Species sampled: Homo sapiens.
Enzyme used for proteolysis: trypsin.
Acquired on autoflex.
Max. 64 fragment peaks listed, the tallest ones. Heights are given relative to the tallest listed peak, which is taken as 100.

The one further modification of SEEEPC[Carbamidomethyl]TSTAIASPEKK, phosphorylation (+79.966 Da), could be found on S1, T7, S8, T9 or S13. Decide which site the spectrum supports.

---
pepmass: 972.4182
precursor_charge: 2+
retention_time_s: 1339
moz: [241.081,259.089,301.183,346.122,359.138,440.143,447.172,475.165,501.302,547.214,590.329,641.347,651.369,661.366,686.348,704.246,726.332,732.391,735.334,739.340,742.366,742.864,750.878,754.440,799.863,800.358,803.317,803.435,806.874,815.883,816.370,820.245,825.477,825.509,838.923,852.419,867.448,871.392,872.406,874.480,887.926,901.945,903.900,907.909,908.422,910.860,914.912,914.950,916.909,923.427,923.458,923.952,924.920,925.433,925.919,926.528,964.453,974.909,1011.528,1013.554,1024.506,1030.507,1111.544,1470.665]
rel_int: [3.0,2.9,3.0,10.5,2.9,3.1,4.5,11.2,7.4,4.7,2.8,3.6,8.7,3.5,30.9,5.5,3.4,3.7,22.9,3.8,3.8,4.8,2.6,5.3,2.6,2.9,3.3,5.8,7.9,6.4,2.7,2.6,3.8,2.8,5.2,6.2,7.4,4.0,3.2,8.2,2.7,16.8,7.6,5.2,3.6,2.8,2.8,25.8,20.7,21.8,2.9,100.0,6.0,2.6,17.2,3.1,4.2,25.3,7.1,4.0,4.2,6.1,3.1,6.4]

Evidence: y6 at 739.340, y7 at 852.419 and y8 at 923.458. Fits S13. Does not fit T9. What is seen for y6 at 739.340, y7 at 852.419 and y9 at 1024.506 fits S13 and does not fit S8. With the modification on S13 there is a fit to y6 at 739.340, y7 at 852.419 and y9 at 1024.506; with it on T7 there is not. The location is S13: SEEEPC[Carbamidomethyl]TSTAIAS[Phospho]PEKK.

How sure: 0.99
Peak labels:
b3 346.122
internal-PC[Carbamidomethyl]T 359.138
a4 447.172
b4 475.165
y4 501.302
internal-PC[Carbamidomethyl]TST 547.214
y13-98^2 686.348
y13-18^2 726.332
y13^2 735.334
y6 739.340
y14-98^2 750.878
y7-98 754.440
y14^2 799.863
y14^2 13C 800.358
y8-98 825.477
y7 852.419
parent-98^2 923.427
y8 923.458
y9-98 926.528
y10-98 1013.554
y9 1024.506
y10 1111.544